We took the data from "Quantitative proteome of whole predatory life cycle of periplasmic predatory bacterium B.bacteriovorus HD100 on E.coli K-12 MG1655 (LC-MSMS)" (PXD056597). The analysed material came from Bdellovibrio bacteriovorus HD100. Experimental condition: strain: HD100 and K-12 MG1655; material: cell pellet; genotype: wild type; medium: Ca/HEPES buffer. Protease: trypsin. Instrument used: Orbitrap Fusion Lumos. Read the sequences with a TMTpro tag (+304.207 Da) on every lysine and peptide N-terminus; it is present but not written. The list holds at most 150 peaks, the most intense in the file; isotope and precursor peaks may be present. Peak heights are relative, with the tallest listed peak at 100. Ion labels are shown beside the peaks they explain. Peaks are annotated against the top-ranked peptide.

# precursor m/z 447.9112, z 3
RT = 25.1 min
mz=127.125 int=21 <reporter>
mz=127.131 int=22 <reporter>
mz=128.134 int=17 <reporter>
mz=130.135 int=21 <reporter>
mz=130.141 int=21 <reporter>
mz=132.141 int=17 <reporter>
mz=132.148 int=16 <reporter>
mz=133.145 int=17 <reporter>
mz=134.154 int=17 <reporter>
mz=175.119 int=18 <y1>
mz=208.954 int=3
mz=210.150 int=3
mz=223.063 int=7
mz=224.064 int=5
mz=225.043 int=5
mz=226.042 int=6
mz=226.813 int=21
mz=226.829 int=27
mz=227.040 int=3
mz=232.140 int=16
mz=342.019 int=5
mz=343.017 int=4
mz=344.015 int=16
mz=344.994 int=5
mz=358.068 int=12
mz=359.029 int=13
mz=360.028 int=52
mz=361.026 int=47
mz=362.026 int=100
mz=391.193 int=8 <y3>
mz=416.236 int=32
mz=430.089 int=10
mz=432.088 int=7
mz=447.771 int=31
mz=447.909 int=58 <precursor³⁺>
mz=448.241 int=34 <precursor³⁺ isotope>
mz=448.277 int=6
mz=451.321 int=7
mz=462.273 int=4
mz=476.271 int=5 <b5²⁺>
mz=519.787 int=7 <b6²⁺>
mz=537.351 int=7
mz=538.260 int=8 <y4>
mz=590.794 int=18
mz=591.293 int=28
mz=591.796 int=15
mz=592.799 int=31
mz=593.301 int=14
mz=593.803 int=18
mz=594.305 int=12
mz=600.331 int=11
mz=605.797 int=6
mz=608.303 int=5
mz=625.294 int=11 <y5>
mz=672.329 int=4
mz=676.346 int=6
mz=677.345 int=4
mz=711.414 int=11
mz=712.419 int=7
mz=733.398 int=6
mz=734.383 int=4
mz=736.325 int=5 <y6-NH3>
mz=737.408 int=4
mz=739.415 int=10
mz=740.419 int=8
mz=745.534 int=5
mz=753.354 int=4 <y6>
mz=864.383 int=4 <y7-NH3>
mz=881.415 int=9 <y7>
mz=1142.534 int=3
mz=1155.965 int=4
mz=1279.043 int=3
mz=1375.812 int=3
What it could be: {"RQQSFSER": "fairly high, 90%"}
Molecular formula: C50[13C]7H93N17[15N]2O18; Monoisotopic mass: 1340.7122 Da; Measured neutral mass: 1340.712 Da; Order not shown by the fragments: none